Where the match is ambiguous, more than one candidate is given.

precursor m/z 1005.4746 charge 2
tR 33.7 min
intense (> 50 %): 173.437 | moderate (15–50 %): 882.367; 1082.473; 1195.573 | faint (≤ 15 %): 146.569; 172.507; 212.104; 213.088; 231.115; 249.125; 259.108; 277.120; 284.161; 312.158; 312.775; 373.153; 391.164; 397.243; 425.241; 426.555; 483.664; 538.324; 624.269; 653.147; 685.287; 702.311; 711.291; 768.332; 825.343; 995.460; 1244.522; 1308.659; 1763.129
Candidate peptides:
1. EFNPDVIISIGGGSAM(diox)DAGK: very likely
Mods: dioxidation on M16; Elemental formula: C85H136N22O32S; Theoretical neutral mass: 2008.9412 Da; Precursor mass error: -3.2 ppm; Share of listed intensity explained: 56%; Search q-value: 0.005; Protein: Aldehyde-alcohol dehydrogenase (adhE1, Q184F6); Residues: 538-557; Species: Clostridioides difficile
What each peak is: internal-NP at 212.104; internal-PD at 213.088; a2 at 249.125; b2-H2O at 259.108; b2 at 277.120; internal-PDV at 312.158; b3-H2O at 373.153; b3 at 391.164; internal-PDVI at 425.241; internal-PDVII at 538.324; y6 at 624.269; b6-NH3 at 685.287; b6 at 702.311; y7 at 711.291; y8 at 768.332; y9 at 825.343; y10 at 882.367; y11 at 995.460; y12 at 1082.473; y13 at 1195.573; y14 at 1308.659

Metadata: The material is from Clostridioides difficile 630. Peptides were produced with trypsin as the protease. Tandem mass spectra were obtained on Orbitrap Fusion by means of HCD fragmentation.